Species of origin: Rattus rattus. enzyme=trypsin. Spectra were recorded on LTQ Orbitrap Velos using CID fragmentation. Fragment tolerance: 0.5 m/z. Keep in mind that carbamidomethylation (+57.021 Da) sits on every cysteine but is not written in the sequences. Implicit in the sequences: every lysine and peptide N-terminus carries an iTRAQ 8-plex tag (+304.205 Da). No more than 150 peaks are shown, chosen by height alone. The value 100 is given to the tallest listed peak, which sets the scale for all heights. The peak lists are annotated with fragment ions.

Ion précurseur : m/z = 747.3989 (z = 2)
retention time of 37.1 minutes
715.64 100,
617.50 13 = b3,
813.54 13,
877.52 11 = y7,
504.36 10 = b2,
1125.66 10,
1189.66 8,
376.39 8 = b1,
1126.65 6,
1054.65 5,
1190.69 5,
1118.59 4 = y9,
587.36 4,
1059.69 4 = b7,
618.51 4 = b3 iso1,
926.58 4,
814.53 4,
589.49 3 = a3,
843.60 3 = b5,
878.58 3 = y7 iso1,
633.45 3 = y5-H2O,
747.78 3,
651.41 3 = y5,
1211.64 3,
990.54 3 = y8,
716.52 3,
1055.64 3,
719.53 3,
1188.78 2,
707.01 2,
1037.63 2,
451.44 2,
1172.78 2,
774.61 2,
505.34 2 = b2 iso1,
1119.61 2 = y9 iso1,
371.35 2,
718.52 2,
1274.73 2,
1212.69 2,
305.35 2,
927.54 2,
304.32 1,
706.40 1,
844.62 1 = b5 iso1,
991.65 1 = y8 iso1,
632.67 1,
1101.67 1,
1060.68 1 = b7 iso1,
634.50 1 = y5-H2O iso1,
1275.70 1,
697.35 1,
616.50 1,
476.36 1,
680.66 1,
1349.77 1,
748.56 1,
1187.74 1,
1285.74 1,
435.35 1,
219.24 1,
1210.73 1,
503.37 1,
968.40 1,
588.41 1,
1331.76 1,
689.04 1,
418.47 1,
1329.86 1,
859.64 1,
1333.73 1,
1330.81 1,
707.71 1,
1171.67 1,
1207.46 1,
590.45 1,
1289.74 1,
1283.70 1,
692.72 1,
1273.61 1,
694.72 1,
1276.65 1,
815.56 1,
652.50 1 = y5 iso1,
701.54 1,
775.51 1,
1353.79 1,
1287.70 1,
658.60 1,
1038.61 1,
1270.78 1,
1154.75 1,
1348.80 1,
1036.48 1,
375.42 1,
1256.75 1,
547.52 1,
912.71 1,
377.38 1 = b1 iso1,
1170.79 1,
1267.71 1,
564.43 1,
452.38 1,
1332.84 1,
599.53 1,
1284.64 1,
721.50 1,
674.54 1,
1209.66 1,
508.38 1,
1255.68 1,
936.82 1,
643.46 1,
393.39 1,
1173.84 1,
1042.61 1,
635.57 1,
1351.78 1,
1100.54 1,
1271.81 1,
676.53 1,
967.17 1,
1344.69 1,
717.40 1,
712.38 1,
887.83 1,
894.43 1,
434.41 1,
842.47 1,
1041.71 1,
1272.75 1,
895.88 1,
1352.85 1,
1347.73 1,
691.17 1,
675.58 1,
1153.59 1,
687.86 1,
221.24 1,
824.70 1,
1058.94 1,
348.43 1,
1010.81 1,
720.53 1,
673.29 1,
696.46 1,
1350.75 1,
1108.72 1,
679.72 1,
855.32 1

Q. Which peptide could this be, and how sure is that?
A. AQLPESELM(ox)R
Estimated probability: 0.99

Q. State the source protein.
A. Protrudin (Zfyve27, Q6P7B7, Rattus norvegicus), residues 115 to 124.